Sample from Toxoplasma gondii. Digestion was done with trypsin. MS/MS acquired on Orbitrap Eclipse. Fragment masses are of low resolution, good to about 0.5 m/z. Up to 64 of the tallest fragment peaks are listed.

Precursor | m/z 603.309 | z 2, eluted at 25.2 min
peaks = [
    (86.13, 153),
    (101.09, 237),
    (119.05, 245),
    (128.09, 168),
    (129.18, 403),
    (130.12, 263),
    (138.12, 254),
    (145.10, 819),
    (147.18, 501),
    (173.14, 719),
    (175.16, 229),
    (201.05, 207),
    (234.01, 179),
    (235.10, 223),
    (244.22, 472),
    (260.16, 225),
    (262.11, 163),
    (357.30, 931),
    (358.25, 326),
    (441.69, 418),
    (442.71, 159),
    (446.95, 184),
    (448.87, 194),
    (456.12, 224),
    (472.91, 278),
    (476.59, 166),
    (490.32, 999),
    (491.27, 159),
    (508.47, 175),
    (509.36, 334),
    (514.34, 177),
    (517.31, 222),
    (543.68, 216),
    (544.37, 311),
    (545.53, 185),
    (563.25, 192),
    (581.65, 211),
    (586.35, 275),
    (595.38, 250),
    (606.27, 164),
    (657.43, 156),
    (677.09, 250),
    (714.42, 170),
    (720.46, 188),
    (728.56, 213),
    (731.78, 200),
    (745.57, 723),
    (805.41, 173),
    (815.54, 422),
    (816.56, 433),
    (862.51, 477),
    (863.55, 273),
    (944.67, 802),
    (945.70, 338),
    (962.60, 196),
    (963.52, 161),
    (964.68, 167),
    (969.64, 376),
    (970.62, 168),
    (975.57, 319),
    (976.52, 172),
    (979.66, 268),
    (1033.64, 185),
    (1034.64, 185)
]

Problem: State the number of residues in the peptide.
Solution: Residue count: 11.

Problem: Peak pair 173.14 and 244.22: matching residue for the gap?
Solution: The gap comes to 71.08. The residue that fits is alanine (A), residue mass 71.04.

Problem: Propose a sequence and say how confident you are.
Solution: TAAM(ox)TEEVPLK
Probability correct: 99%

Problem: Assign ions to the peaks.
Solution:
357.30,y3
145.10,a2
173.14,b2
147.18,y1
244.22,b3
815.54,y7
129.18,y1-H2O
358.25,y3 isotope
260.16,y2
517.31,y9(2+)
962.60,y8
1033.64,y9
714.42,y6
86.13,immonium L/I

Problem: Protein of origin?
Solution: Zinc finger (CCCH type) motif-containing protein (TGME49_248270, S8ERX0), residues 92 to 102.

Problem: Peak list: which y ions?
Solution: y1, y2, y3, y6, y7, y8 and y9.